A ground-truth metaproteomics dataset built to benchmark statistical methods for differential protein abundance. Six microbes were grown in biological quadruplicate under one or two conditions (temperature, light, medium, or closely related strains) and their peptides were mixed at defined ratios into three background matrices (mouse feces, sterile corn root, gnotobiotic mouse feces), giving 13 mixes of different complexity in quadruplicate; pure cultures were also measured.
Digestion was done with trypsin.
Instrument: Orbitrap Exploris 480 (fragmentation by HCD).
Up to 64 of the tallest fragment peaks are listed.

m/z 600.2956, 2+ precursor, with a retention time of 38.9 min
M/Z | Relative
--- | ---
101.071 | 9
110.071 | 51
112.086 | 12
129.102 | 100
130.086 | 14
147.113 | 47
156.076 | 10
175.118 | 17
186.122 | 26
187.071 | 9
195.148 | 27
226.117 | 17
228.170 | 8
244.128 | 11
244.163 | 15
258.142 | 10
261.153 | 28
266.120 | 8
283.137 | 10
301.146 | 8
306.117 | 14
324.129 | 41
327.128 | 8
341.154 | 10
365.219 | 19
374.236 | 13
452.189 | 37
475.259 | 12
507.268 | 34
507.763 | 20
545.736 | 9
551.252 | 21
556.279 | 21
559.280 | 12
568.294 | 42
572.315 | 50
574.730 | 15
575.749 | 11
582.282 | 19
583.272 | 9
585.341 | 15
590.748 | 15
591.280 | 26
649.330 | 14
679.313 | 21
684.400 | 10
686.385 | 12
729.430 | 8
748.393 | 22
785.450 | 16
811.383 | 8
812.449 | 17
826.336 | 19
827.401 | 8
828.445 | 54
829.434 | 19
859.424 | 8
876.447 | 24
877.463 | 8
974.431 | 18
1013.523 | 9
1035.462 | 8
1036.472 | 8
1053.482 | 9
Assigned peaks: y1 at 147.113 | y2 at 261.153 | y3 at 374.236 | y5 at 649.330 | y6 at 748.393 | y7 at 876.447 | y8 at 1013.523 | y8^2 at 507.268 | b2 at 187.071 | b3 at 324.129 | b4 at 452.189 | b5 at 551.252 | b6 at 679.313 | b7 at 826.336 | b9 at 1053.482 | y1-H2O at 129.102 | y1-NH3 at 130.086 | y2-NH3 at 244.128 | y6-CH4SO at 684.400 | y7-NH3 at 859.424 | y8-CH4SO^2 at 475.259 | b3-H2O at 306.117 | b9-H2O at 1035.462 | b9-NH3 at 1036.472 | p-CH4SO^2 at 568.294 | p-H2O^2 at 591.280 | Q immonium at 101.071 | H immonium at 110.071
Peptide call: ADHQVQM[+15.9949]LNK
Estimated probability: 99%
Next best: none found
Formula: C49H82N16O17S
Calculated monoisotopic mass: 1198.5765 Da
Precursor error: +0.2 ppm
Precursor neutral mass: 1198.577 Da
Cleavage: one end was not made by the enzyme
Residues whose order the peaks leave open: A1-D2